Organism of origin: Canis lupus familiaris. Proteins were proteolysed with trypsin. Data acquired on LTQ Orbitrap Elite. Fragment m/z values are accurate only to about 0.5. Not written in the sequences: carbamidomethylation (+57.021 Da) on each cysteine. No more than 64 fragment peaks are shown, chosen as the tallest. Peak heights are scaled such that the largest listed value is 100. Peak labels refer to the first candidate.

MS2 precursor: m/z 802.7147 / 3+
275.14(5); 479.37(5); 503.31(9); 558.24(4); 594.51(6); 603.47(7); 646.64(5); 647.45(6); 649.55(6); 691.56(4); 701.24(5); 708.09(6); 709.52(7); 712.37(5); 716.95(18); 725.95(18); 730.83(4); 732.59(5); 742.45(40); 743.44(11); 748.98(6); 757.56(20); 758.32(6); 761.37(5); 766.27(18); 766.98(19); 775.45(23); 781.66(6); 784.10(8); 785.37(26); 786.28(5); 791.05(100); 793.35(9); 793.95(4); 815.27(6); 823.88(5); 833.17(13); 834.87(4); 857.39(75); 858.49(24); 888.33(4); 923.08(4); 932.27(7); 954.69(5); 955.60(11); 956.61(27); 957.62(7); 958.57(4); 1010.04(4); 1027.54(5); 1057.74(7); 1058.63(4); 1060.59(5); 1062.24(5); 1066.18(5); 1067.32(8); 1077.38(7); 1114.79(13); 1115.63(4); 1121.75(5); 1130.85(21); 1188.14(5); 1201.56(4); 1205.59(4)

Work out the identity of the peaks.
275.14 y2 +QK
742.45 y6
857.39 y7 +D
956.61 y8 +V
1114.79 y10 +GT
1201.56 y11 +S
1077.38 b9
1205.59 b10 +Q
603.47 b10²⁺
725.95 b13²⁺ +SGT
775.45 b14²⁺ +V
833.17 b15²⁺ +D
1010.04 b18²⁺ +PQE
757.56 y14-H2O²⁺
716.95 b13-H2O²⁺
766.27 y14²⁺ or b14-H2O²⁺
1130.85 b20²⁺ or y20-H2O²⁺
743.44 y6 13C
858.49 y7 13C
957.62 y8 13C
1115.63 y10 13C

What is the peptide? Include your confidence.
{"QHFISFDSDQSGTVDPQELQK": "99%"}

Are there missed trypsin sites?
Zero.

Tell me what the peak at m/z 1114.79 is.
The ion y10 accounts for m/z 1114.79: the last 10 residues (GTVDPQELQK), charge 1+.

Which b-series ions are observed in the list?
b9, b10, b13, b14, b15 and b18.

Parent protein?
EF-hand domain-containing protein (SRI, A0A8C0MIJ2), residues 257 to 277.